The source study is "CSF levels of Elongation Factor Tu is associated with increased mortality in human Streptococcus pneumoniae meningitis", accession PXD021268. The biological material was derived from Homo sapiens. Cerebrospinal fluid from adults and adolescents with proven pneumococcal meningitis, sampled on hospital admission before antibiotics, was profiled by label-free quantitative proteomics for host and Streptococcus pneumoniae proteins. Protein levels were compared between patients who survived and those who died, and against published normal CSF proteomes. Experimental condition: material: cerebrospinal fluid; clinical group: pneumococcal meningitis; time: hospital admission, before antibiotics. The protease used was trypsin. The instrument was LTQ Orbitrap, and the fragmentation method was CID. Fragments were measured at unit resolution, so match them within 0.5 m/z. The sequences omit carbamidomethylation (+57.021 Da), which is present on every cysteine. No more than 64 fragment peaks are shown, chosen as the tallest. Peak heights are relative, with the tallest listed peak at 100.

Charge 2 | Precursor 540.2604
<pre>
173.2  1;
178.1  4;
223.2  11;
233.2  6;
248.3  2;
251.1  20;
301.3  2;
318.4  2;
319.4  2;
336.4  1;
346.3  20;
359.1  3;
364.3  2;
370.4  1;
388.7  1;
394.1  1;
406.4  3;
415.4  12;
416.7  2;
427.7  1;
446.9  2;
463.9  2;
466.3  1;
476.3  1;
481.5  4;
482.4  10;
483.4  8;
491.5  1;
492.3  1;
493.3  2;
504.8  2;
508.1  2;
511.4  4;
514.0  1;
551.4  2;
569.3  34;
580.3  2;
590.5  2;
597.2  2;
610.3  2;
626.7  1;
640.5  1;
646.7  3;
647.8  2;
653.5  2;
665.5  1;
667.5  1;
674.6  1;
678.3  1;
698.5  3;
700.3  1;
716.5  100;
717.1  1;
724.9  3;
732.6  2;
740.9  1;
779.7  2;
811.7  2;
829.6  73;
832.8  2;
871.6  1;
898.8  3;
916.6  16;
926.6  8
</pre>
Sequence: YSIFSYATK
Certainty: very high, 99%
Close rivals: n/a
Mods: none
Molecular formula: C52H74N10O15
Intensity explained: 77%
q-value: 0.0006
Protein match: C-reactive protein (CRP, P02741)
Organism: Homo sapiens
Peptide ends: one end was not made by the enzyme
Peak labels: y_6 716.5, y_7 829.6, y_5 569.3, b_3-H2O 346.3, b_2 251.1, y_8 916.6, y_7++ 415.4, a_2 223.2, y_4 482.4, b_2-H2O 233.2, b_4 511.4, y_6-H2O 698.5, y_7-H2O++ 406.4, b_5-H2O 580.3, b_3 364.3, b_4-H2O 493.3